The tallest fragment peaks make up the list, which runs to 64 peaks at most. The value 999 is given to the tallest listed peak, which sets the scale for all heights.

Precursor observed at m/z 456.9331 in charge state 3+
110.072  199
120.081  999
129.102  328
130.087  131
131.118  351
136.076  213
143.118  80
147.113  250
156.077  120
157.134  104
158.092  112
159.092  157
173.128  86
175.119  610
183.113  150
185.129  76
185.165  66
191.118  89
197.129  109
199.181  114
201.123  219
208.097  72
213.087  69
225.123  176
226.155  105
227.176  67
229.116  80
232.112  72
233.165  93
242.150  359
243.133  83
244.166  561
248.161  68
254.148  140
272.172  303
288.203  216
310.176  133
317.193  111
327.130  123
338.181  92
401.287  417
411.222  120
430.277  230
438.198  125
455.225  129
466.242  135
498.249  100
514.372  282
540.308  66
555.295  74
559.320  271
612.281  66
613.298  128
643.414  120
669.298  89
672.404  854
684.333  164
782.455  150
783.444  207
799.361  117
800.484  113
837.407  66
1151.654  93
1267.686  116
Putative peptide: KPDNIGTEILIR
ID confidence: strong
Runners-up: LQQDIQELLLR [very weak]
Mods: none; Elemental formula: C60H105N17O19; Mass error: +0.2 ppm; Share of listed intensity explained: 19%; Backbone bonds with an ion: 7 of 11; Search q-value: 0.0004
Marked peaks (best match): 158.092 y1-NH3+, 175.119 y1+, 226.155 b2+, 288.203 y2+, 401.287 y3+, 438.198 b4-NH3+, 455.225 b4+, 514.372 y4+, 643.414 y5+, 837.407 b8-H2O+

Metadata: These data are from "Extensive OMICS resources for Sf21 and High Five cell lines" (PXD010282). Species listed for the study: Spodoptera frugiperda and Trichoplusia ni. Experimental condition: strain: Sf21; material: cells; extract: tryptic peptides, high pH reversed-phase prefractionated; method: MaxQuant Andromeda peak list, HCD FTMS. Protein digestion was performed with trypsin. Fragment peaks have been charge-reduced to 1+ wherever their charge could be determined.